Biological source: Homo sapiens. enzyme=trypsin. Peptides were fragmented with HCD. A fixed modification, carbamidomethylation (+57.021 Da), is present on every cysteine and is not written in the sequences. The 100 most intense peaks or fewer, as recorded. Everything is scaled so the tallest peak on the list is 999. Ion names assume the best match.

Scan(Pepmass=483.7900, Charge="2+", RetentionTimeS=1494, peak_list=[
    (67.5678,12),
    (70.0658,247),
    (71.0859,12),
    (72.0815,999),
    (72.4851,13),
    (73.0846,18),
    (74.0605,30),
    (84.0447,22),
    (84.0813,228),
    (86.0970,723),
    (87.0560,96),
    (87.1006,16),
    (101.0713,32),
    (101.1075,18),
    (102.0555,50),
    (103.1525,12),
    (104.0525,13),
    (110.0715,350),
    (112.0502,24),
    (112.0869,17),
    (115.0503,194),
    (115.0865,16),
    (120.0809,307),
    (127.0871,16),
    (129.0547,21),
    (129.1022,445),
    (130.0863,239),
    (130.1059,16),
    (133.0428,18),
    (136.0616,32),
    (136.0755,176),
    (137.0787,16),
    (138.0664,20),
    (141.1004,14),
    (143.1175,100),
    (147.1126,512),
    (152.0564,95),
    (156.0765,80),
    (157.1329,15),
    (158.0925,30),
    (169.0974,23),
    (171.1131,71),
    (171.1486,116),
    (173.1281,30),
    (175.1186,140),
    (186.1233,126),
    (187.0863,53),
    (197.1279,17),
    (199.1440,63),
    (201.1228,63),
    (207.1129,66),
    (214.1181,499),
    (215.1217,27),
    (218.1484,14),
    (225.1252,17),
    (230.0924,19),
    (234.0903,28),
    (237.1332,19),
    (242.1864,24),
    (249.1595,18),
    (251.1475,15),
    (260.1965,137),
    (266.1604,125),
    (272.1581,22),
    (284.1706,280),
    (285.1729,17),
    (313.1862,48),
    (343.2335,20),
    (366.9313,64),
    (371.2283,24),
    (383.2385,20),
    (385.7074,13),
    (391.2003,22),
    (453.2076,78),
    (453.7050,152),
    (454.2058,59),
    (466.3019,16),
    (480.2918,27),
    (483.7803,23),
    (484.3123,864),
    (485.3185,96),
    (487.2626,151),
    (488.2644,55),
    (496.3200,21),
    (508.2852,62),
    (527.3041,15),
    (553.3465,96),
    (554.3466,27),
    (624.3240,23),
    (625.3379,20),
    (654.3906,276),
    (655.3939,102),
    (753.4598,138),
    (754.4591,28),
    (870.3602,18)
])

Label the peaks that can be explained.
147.1126: y1 +K | 284.1706: y2 +H | 383.2385: y3 +V | 496.3200: y4 +L | 553.3465: y5 +G | 654.3906: y6 +T | 753.4598: y7 +V | 115.0503: b1 +[+43.0058]-A | 214.1181: b2 +V | 313.1862: b3 +V | 129.1022: y1-H2O | 130.0863: y1-NH3 | 266.1604: y2-H2O | 87.0560: a1 | 186.1233: a2 | 143.1175: internal GL-CO | 171.1131: internal GL | 171.1486: internal VV-CO | 173.1281: internal VT-CO | 199.1440: internal VV | 201.1228: internal VT | 237.1332: internal VH | 272.1581: internal TGL | 371.2283: internal VTGL | 72.0815: immonium V | 74.0605: immonium T | 84.0813: immonium K-NH3 | 86.0970: immonium L/I | 101.1075: immonium K | 110.0715: immonium H | 73.0846: immonium V isotope | 87.1006: immonium L/I isotope | 130.1059: y1-H2O isotope | 215.1217: b2 isotope | 285.1729: y2 isotope | 554.3466: y5 isotope | 655.3939: y6 isotope | 754.4591: y7 isotope

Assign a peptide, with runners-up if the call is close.
1) [+43.0058]-AVVTGLVHK	99%

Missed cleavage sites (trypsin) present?
None.

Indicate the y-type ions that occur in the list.
y1, y2, y3, y4, y5, y6 and y7.

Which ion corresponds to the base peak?
The ion immonium V gives the peak at m/z 72.0815; it corresponds to the immonium ion of valine.

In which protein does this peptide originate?
Malonate--CoA ligase ACSF3, mitochondrial (ACSF3, Q4G176), residues 221 to 229.